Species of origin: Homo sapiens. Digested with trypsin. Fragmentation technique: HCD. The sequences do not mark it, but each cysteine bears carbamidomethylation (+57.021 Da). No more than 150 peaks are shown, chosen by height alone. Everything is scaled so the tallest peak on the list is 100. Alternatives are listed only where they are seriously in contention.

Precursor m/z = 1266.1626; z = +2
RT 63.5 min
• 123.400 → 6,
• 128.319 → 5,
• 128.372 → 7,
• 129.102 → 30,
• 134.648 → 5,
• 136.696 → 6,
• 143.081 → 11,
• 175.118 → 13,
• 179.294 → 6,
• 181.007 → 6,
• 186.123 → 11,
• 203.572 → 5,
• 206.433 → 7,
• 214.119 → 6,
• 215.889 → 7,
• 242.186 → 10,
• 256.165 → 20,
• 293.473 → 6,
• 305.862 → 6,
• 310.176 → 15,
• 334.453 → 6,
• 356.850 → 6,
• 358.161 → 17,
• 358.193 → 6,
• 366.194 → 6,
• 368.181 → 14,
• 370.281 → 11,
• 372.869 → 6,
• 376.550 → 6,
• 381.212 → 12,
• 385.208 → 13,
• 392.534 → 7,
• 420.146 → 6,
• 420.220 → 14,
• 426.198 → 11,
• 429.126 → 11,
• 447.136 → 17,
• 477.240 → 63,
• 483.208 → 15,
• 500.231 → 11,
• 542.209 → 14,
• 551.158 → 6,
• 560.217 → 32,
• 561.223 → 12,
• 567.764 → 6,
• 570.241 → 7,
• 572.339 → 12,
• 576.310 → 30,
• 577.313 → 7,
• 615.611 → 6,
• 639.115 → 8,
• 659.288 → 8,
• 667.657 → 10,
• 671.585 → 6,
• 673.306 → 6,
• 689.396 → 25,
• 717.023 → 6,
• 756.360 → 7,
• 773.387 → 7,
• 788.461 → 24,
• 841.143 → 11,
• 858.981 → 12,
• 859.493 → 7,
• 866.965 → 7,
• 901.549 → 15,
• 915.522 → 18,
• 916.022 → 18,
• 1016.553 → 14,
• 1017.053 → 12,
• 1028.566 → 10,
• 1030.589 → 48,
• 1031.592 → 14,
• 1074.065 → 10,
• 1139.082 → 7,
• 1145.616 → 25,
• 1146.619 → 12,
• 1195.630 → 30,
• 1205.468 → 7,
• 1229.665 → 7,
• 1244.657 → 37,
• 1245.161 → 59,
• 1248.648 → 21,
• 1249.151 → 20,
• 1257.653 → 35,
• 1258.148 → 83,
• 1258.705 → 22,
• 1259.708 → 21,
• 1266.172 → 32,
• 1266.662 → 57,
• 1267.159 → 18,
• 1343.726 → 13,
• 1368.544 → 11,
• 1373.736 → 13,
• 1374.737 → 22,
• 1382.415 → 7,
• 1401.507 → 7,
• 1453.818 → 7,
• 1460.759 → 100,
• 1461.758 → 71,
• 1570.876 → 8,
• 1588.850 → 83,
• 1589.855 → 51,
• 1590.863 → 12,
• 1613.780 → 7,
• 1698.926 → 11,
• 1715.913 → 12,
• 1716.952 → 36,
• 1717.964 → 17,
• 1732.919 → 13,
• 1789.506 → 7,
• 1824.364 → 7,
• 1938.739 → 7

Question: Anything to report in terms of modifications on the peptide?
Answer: Yes. Mods: carbamylation on the N-terminus.

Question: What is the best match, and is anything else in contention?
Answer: (+43.01)-VLEDSDLKKSDIDEIVLVGGSTR, high, 99%

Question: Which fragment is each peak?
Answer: 1460.759 = y14+ | 1258.148 = p-NH3++ isotope | 1588.850 = y15+ | 1461.758 = y14+ isotope | 477.240 = y5+ | 1589.855 = y15+ isotope | 1030.589 = y10+ | 1716.952 = y16+ | 1257.653 = p-NH3++ | 576.310 = y6+ | 1145.616 = y11+ | 689.396 = y7+ | 788.461 = y8+ | 1258.705 = y12+ | 1259.708 = y12+ isotope | 256.165 = b2+ | 916.022 = y17++ isotope | 915.522 = y17++ | 447.136 = internal-EDSD | 358.161 = internal-LED | 1717.964 = y16+ isotope | 901.549 = y9+ | 1031.592 = y10+ isotope | 1016.553 = y19++ | 420.220 = y4+ | 385.208 = b3+ | 1373.736 = y13+ | 175.118 = y1+ | 1146.619 = y11+ isotope | 1590.863 = y15+ 2nd isotope | 858.981 = y16++ | 1017.053 = y19++ isotope | 143.081 = b1+ | 1698.926 = y16-H2O+ | 500.231 = b4+ | 370.281 = internal-LKK | 242.186 = internal-LK | 1074.065 = y20++ | 577.313 = y6+ isotope | 214.119 = internal-VGG

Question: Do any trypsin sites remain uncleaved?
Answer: The sequence shows 2: after K8 and K9.